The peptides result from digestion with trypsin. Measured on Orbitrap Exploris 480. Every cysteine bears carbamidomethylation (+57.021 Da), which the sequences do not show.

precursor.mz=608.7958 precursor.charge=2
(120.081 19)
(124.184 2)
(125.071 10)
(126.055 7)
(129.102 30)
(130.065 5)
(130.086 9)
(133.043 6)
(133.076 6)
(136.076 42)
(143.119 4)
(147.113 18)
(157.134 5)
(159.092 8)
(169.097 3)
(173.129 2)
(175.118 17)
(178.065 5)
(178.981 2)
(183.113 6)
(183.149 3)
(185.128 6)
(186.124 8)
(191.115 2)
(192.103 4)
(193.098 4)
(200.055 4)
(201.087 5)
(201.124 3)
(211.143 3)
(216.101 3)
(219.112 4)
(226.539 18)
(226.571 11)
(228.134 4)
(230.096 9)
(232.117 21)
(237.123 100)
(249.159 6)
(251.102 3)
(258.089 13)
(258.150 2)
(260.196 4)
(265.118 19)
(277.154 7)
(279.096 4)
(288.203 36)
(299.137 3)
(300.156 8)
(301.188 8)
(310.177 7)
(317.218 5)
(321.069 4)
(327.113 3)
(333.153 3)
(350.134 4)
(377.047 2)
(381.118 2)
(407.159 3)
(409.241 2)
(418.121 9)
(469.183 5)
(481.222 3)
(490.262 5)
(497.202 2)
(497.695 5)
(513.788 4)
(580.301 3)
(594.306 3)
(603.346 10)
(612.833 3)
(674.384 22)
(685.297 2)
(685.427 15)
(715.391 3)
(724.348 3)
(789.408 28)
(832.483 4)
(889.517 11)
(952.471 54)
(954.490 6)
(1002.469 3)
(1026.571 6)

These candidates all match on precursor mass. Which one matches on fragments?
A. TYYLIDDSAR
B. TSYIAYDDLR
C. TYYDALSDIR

Result: C, TYYDALSDIR. Number of matched b and y ions: 4 for A, 2 for B and 8 for C.

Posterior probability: 99%
Peak identities: 175.118 y1, 288.203 y2, 490.262 y4, 603.346 y5, 674.384 y6, 789.408 y7, 952.471 y8, 265.118 b2, 237.123 a2, 157.134 int. AL-CO, 173.129 int. LS-CO, 183.113 int. LS-H2O, 185.128 int. AL, 201.124 int. LS, 251.102 int. YD-CO, 279.096 int. YD, 300.156 int. DAL, 350.134 int. YDA, 136.076 immonium Y